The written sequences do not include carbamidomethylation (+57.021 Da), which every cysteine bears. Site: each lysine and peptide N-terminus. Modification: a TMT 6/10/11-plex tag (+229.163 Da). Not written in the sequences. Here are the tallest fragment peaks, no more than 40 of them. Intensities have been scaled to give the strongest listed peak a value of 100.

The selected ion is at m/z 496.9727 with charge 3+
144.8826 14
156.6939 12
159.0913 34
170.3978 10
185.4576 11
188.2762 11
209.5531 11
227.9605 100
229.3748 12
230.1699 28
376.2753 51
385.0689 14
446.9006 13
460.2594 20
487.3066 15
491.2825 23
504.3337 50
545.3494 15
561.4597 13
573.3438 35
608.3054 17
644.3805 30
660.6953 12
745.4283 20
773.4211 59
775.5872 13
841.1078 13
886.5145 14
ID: ETIAELVQK
Reliability: 99%
Theoretical neutral mass: 1487.8965 Da
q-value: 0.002
Protein match: E1 ubiquitin-activating enzyme (Uba1, Q8T0L3)
Protein positions: 920-928
Taxon: Drosophila melanogaster
Stretches of unproven order: E1-T2
Interpreted peaks:
144.8826 14 none
156.6939 12 none
159.0913 34 none
170.3978 10 none
185.4576 11 none
188.2762 11 none
209.5531 11 none
227.9605 100 none
229.3748 12 none
230.1699 28 tag ion
376.2753 51 y1
385.0689 14 none
446.9006 13 none
460.2594 20 b2
487.3066 15 y2-NH3
491.2825 23 none
504.3337 50 y2
545.3494 15 a3
561.4597 13 none
573.3438 35 b3
608.3054 17 none
644.3805 30 b4
660.6953 12 none
745.4283 20 a5
773.4211 59 b5
775.5872 13 none
841.1078 13 none
886.5145 14 b6

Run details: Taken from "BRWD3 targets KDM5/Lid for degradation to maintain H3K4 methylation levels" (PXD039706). The biological material was derived from Drosophila melanogaster. 18-24 h embryos lysed in NP40 buffer; anti-HA magnetic bead IP; methanol/chloroform precipitation, trypsin digestion, TMT10plex labelling, pooled; MudPIT (C18/SCX) nanoLC-MS/MS with data-dependent HCD on Orbitrap. Sample conditions: material: embryos; time: 18-24 h after egg laying; extract: anti-HA immunoprecipitation; mixed conditions: BRWD3-HA IP and Oregon-R control IP, 3 replicates each. Protein cleavage by trypsin. MS/MS on Orbitrap Fusion, fragmentation by HCD.